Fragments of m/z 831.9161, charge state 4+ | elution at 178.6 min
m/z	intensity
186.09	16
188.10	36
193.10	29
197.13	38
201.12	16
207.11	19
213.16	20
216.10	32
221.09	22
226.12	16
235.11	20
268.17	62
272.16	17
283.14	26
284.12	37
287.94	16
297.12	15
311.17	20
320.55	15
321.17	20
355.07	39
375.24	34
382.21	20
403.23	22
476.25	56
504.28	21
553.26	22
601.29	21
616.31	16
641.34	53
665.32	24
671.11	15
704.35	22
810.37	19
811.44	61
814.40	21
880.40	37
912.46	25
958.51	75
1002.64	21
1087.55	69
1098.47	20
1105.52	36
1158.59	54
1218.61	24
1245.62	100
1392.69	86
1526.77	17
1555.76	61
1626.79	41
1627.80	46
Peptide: NTWAAQHAPQLVANPVAYFSAEFGIHESLR, 0.99
PTMs: none
Molecular formula: C152H222N42O43
Theoretical neutral mass: 3323.6476 Da
Precursor mass error: -3.7 ppm
Intensity explained: 70%
Cleavages seen: 15 of 29
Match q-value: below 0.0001
Protein's organism: Chlorobaculum tepidum
Precursor neutral mass: 3323.635 Da
Order not shown by the fragments: N1-T2, W3-A8, P9-Q10, V12-V16, G24-I25, S28-R30
Annotation: [(1245.62, "y(11)"), (1392.69, "y(12)"), (958.51, "y(8)"), (1087.55, "y(9)"), (268.17, "PVA internal"), (1555.76, "y(13)"), (811.44, "y(7)"), (1158.59, "y(10)"), (641.34, "y(5)"), (1627.80, "y(14) isotope"), (1626.79, "y(14)"), (197.13, "PV internal"), (880.40, "b(8)"), (188.10, "a(2)"), (1105.52, "b(10)"), (375.24, "y(3)"), (216.10, "b(2)"), (1218.61, "b(11)"), (553.26, "b(10) 2+"), (504.28, "y(4)"), (601.29, "b(11)-NH3 2+"), (311.17, "NPV internal"), (235.11, "AY internal"), (321.17, "y(5) 2+"), (382.21, "VANP internal"), (213.16, "LV internal"), (207.11, "AY-CO internal"), (186.09, "AN internal"), (201.12, "SL internal"), (226.12, "PQ internal")]

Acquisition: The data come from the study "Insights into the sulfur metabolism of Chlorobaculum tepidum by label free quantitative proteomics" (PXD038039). Sample origin: Chlorobaculum tepidum TLS. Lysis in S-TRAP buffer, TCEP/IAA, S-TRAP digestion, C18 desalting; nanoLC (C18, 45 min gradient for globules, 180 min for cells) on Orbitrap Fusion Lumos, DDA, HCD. The sample: material: whole cell lysate; time: 40 hours post incubation. Digest: trypsin. How were the ions fragmented? By HCD.